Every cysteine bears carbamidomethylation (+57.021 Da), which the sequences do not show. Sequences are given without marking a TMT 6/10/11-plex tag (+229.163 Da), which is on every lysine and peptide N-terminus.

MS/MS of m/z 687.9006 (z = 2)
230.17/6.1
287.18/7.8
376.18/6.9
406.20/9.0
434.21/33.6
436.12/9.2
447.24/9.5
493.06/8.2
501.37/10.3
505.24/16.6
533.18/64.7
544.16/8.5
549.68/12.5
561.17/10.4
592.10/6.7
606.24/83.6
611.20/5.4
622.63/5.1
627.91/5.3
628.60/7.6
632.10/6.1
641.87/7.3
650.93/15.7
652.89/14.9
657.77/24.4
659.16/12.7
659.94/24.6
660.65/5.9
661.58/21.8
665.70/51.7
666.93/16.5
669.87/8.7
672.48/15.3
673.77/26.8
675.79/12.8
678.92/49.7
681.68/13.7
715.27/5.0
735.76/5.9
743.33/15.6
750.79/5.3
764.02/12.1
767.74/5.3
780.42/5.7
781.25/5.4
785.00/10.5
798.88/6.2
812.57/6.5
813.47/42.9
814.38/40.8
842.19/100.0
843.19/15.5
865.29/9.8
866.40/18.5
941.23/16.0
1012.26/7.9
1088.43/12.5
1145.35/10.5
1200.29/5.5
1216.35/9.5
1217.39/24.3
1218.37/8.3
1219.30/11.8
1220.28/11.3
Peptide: GFVPIAPTSTR (0.99)
PTMs: only the fixed ones
Precursor error: -0.2 ppm
Matched intensity: 33%
Protein's organism: Mus musculus
Order not fixed by the main ion series: P4-I5, P7-R11
Peak annotations:
mz,ion
287.18,b_1
406.20,a_2
434.21,b_2
505.24,a_3
533.18,b_3
544.16,y_5-NH3
561.17,y_5
632.10,y_6
678.92,precursor-H2O^2
715.27,a_5
743.33,b_5
842.19,y_8
843.19,y_8 13C
1088.43,y_10

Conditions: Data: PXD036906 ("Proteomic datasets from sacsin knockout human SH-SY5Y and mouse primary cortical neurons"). Sample: Mus musculus. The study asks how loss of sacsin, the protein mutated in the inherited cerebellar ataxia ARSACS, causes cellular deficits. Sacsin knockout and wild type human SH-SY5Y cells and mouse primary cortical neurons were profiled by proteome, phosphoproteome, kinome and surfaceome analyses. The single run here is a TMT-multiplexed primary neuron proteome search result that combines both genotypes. Cleaved with trypsin. Ions fragmented via CID. Fragment m/z values are accurate only to about 0.5.